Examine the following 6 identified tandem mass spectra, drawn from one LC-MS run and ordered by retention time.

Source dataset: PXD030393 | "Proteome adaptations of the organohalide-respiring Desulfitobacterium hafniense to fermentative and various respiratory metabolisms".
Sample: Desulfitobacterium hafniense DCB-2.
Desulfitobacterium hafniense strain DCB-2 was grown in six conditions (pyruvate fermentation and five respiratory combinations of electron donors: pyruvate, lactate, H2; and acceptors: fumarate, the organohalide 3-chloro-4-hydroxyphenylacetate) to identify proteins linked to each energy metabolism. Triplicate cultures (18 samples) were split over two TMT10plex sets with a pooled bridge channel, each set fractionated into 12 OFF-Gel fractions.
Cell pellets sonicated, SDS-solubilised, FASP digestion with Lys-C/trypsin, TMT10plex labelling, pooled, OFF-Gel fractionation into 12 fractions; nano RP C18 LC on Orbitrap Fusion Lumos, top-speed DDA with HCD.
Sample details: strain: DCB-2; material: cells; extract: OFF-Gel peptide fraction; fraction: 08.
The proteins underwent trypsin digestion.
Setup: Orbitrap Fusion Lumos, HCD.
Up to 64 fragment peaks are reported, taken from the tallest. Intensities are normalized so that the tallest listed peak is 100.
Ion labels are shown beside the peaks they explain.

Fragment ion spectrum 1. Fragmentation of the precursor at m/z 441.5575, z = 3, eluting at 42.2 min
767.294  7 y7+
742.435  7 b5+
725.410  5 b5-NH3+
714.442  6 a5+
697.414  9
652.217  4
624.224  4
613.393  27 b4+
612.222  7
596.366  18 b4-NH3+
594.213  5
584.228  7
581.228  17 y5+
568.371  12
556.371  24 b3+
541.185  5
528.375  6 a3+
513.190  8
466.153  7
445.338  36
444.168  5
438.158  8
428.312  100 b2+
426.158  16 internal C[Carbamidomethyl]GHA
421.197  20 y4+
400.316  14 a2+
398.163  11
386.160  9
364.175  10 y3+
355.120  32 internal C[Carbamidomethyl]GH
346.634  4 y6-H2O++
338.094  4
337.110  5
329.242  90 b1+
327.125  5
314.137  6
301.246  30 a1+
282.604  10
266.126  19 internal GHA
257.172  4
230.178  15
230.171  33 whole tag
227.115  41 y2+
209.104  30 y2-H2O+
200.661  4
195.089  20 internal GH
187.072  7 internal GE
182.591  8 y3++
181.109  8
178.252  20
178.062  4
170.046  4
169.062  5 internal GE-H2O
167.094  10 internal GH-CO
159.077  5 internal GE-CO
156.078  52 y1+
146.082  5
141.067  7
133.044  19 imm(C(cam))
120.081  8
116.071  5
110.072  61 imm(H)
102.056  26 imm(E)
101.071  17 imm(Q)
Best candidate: [TMT6plex]-VVQGEC[Carbamidomethyl]GHAH
Confidence in the match: 0.99
Mods: a TMT 6/10/11-plex tag on the N-terminus and carbamidomethylation on C6 | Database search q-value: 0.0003 | Source protein: 4Fe-4S ferredoxin (Dhaf_0249, B8G0P8) | Species: Desulfitobacterium hafniense | Stretches of unproven order: none

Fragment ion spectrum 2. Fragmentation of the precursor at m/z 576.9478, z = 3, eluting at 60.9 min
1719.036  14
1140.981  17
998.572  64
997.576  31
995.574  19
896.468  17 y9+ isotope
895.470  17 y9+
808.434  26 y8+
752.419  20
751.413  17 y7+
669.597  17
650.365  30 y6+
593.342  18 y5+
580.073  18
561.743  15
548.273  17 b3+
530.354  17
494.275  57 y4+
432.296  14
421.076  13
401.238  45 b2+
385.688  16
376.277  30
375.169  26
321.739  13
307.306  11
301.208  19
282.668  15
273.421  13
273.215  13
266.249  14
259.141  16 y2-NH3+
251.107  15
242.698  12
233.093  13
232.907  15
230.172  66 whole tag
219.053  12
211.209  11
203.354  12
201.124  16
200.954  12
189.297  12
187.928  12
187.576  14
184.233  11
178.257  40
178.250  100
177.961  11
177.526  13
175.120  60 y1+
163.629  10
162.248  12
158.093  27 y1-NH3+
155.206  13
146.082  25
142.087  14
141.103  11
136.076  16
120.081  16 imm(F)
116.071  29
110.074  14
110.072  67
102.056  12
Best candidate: [TMT6plex]-GNM[Oxidation]GNDSGTGVAFTR
Confidence in the match: 0.99
Mods: a TMT 6/10/11-plex tag on the N-terminus and oxidation on M3 | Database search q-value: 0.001 | Source protein: Pyruvate, phosphate dikinase (Dhaf_4251, B8FUI7) | Species: Desulfitobacterium hafniense | Stretches of unproven order: G1-N2, G4-D6, A12-T14

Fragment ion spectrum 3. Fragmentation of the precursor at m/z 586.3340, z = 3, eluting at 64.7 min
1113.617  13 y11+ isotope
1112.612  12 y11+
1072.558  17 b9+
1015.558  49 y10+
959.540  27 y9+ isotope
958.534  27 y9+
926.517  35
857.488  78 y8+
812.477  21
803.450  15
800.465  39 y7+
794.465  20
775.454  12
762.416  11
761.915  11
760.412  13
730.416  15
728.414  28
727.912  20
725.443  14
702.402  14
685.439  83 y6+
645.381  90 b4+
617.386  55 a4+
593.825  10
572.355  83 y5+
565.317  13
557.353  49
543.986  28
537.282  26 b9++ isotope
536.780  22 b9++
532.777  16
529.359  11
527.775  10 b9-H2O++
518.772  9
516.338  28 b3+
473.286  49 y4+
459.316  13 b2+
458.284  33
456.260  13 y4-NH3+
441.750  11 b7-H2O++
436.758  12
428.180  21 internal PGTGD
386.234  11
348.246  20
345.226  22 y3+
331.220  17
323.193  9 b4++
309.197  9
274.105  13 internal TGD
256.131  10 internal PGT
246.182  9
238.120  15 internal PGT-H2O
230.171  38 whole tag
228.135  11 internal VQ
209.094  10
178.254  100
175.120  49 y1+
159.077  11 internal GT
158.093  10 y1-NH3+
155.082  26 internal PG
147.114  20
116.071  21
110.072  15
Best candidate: TK[TMT6plex]GEPGTGDIVQAVR
Confidence in the match: 0.99
Mods: a TMT 6/10/11-plex tag on K2 | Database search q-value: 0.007 | Source protein: Pyridoxal 5'-phosphate synthase subunit PdxS (pdxS, B8FZR3) | Species: Desulfitobacterium hafniense | Stretches of unproven order: T1-K2, A13-V14

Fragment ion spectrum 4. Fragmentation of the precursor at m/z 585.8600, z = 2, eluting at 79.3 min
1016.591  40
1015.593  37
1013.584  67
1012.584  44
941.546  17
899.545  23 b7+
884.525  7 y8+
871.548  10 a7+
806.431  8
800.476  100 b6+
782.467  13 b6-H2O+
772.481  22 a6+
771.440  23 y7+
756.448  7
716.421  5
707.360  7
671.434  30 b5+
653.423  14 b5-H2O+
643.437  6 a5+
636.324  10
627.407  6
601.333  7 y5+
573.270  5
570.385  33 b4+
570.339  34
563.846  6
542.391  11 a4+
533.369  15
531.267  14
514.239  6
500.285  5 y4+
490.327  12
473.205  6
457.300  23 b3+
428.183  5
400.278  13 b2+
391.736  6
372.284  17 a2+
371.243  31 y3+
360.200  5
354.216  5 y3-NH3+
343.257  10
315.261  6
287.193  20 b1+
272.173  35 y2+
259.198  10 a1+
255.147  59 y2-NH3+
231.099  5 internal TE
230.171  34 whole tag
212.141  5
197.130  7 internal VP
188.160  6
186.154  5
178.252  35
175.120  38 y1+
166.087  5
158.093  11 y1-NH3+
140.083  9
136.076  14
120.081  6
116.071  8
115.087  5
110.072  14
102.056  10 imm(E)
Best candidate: [TMT6plex]-GIGLTEVPR
Confidence in the match: 0.99
Mods: a TMT 6/10/11-plex tag on the N-terminus | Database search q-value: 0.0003 | Source protein: Hydrogen:quinone oxidoreductase (Dhaf_2742, B8FWF6) | Species: Desulfitobacterium hafniense | Stretches of unproven order: none

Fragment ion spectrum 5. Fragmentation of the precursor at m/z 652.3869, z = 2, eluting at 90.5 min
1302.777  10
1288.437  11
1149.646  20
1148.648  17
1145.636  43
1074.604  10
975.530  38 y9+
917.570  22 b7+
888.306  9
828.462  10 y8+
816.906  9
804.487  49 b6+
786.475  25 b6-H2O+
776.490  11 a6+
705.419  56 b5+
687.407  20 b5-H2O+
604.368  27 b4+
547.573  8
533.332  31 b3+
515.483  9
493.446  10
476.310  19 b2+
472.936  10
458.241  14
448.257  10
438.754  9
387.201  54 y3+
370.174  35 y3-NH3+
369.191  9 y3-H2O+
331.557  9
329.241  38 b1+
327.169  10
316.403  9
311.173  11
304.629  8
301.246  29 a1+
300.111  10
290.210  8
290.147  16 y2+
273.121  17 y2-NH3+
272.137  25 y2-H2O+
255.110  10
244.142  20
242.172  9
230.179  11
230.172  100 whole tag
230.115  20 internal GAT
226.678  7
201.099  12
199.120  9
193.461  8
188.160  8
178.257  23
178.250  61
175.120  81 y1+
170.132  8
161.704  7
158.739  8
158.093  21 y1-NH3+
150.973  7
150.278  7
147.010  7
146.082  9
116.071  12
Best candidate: [TMT6plex]-VFGATVIPN[Deamidated]R
Confidence in the match: 0.99
Mods: a TMT 6/10/11-plex tag on the N-terminus and deamidation on N9 | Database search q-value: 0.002 | Source protein: DNA-directed RNA polymerase subunit beta (rpoB, B8G1V8) | Species: Desulfitobacterium hafniense | Stretches of unproven order: none

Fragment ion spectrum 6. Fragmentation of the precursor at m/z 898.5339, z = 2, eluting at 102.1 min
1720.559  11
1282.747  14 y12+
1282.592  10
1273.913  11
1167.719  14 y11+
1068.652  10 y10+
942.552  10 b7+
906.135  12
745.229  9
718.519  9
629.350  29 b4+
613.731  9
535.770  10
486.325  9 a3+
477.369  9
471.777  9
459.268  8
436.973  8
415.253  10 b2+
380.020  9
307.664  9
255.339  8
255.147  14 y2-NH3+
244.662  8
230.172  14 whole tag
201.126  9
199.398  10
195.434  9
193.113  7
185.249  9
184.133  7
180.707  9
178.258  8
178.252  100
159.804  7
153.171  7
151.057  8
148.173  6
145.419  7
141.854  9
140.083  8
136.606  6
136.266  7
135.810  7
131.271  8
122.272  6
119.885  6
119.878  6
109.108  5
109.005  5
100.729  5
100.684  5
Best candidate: [TMT6plex]-ANVDVLTLSATPIPR
Confidence in the match: 0.90
Mods: a TMT 6/10/11-plex tag on the N-terminus | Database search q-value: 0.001 | Source protein: Transcription-repair-coupling factor (mfd, B8FZB7) | Species: Desulfitobacterium hafniense | Stretches of unproven order: A1-N2, L6-T7, L8-R15